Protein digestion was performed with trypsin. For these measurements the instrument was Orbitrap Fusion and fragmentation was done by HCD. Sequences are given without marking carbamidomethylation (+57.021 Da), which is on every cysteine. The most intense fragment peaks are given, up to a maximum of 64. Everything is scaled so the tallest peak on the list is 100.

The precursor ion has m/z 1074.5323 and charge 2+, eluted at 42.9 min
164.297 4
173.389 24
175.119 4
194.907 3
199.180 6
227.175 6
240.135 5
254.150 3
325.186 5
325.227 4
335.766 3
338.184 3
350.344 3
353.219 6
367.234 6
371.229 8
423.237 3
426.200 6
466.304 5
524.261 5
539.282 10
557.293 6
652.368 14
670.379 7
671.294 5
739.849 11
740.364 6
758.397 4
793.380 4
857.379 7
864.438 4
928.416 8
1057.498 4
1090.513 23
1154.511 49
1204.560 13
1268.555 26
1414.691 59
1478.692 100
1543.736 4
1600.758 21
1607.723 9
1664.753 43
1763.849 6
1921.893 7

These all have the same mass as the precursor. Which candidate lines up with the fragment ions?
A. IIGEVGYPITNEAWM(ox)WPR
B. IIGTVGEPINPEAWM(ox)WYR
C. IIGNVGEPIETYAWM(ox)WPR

Pick B, IIGTVGEPINPEAWM(ox)WYR.

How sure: 0.99
Assigned peaks:
175.119 y1+
338.184 y2+
524.261 y3+
671.294 y4+
857.379 y5+
928.416 y6+
1154.511 y8+
1268.555 y9+
1478.692 y11+
739.849 y11++
1607.723 y12+
1664.753 y13+
1921.893 y16+
227.175 b2+
670.379 b7+
793.380 y5-CH4SO+
1090.513 y8-CH4SO+
1204.560 y9-CH4SO+
1414.691 y11-CH4SO+
1543.736 y12-CH4SO+
1600.758 y13-CH4SO+
367.234 b4-H2O+
466.304 b5-H2O+
652.368 b7-H2O+
199.180 a2+
325.186 internal PIN
371.229 internal IGTV